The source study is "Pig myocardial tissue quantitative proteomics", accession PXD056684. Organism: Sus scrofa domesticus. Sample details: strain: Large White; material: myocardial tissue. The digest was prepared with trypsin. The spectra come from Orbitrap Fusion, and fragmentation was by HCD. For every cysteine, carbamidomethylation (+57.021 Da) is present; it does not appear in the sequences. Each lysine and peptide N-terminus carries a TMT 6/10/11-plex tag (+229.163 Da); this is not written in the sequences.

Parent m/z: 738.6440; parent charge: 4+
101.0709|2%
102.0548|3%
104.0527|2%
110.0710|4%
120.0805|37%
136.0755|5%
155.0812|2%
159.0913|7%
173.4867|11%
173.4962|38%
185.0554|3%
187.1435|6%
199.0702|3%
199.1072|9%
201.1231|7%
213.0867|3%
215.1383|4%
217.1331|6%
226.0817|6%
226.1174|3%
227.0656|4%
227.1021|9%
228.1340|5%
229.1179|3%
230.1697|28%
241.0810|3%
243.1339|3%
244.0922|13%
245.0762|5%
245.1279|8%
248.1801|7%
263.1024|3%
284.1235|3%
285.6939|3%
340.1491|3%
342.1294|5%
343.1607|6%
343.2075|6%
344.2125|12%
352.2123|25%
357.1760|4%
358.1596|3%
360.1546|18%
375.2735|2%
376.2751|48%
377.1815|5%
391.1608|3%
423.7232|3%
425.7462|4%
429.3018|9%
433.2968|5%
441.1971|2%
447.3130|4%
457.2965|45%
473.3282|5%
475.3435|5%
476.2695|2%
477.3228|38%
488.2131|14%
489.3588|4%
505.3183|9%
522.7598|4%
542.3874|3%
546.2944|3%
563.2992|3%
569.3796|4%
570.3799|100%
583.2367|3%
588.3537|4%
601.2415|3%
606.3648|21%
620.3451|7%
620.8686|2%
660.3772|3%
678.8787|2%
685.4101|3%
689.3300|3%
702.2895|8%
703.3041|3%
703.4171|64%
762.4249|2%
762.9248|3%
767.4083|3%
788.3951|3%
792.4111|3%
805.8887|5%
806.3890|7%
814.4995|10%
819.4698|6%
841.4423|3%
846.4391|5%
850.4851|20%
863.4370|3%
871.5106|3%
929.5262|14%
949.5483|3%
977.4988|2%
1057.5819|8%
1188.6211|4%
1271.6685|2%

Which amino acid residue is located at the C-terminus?
Lysine, i.e. K.

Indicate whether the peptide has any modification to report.
No modifications to list.

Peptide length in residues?
Number of residues: 21.

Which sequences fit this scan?
- NIIPFDQMTIEDLNEVFPETK, almost certain, 99%

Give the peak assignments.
{"570.3799": "b3", "703.4171": "y4", "376.2751": "y1", "457.2965": "b2", "477.3228": "y2", "120.0805": "imm. F", "230.1697": "whole tag", "352.2123": "y4++", "606.3648": "y3", "850.4851": "y5", "360.1546": "int(PFD)", "488.2131": "int(PFDQ)", "929.5262": "b6", "244.0922": "int(DQ)", "344.2125": "b1", "814.4995": "b5", "199.1072": "int(PE-CO)", "429.3018": "a2", "227.1021": "int(PE)", "1057.5819": "b7", "245.1279": "int(PF)", "201.1231": "int(DL-CO)", "187.1435": "int(TI-CO)", "343.2075": "y4-H2O++", "343.1607": "int(DLN)", "217.1331": "int(PF-CO)", "245.0762": "int(ED)", "228.1340": "int(LN)", "1188.6211": "b8", "227.0656": "int(ED-H2O)", "425.7462": "y5++", "215.1383": "int(TI)", "588.3537": "y3-H2O", "357.1760": "int(LNE)", "229.1179": "int(DL)", "102.0548": "imm. E", "358.1596": "int(IED)", "243.1339": "int(IE)", "391.1608": "int(FDQ)", "685.4101": "y4-H2O", "949.5483": "y6", "340.1491": "int(IED-H2O)", "542.3874": "a3", "263.1024": "int(FD)", "101.0709": "imm. Q", "1271.6685": "b9-H2O", "104.0527": "imm. M"}

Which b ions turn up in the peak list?
b1, b2, b3, b5, b6, b7 and b8.

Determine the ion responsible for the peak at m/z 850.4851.
The peak at m/z 850.4851 is the ion y5, which here means the last 5 residues (FPETK), charge 1+.

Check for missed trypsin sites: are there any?
Zero missed sites.